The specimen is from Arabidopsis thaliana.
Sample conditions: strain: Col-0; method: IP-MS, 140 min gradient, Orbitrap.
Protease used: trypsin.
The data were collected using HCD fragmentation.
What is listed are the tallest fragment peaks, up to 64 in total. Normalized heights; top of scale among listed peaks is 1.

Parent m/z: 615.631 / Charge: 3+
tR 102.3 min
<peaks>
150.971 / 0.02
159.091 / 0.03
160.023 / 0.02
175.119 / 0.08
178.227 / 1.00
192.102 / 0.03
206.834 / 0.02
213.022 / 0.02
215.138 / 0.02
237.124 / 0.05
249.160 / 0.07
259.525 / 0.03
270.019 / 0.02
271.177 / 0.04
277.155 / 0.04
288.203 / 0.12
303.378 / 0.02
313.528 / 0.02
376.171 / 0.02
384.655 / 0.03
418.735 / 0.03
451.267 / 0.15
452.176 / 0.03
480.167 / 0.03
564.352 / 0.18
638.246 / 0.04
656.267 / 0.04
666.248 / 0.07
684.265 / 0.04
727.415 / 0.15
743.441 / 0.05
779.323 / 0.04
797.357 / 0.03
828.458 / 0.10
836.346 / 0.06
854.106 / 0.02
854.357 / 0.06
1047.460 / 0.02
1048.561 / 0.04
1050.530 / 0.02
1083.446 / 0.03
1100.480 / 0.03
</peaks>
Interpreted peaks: 159.091 -> imm W | 175.119 -> y1 | 249.160 -> int YL-CO | 271.177 -> y2-NH3 | 277.155 -> int YL | 288.203 -> y2 | 451.267 -> y3 | 480.167 -> b4-H2O | 564.352 -> y4 | 656.267 -> a5 | 666.248 -> b5-H2O | 684.265 -> b5 | 727.415 -> y5 | 779.323 -> b6-H2O | 828.458 -> y6 | 836.346 -> b7-H2O | 854.357 -> b7 | 1048.561 -> y8 | 1100.480 -> b9-H2O
Ranked matches:
1. EAC[Carbamidomethyl]HWLGYTYLYIR	high
Matched intensity: 46%
Backbone bonds with an ion: 9 of 13
Residues whose order the peaks leave open: E1-W5